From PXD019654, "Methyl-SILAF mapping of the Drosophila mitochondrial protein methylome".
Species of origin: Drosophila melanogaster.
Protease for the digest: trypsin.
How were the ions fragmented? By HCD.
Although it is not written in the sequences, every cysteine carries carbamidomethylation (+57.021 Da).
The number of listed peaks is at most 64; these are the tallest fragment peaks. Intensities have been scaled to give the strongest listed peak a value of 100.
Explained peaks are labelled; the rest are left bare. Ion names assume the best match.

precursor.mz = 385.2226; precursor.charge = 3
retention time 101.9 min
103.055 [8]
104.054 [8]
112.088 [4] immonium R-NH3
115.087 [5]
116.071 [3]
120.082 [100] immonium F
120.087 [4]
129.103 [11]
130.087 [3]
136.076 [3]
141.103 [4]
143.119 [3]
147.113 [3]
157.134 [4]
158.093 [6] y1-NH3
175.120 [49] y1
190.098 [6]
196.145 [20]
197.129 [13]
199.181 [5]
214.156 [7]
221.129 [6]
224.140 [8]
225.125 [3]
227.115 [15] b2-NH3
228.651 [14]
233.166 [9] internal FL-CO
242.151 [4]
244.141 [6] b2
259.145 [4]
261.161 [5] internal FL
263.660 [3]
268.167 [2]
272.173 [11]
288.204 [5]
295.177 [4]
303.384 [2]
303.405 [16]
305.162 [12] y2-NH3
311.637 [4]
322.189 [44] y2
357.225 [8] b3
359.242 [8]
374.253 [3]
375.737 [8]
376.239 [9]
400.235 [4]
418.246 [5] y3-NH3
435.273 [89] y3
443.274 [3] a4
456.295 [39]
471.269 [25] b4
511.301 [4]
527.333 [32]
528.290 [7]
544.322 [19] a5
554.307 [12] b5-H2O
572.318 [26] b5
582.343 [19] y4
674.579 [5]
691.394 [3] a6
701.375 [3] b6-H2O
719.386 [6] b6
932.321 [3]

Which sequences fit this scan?
SRLNTFLFR
Estimated probability: 0.99
Could also be: none in contention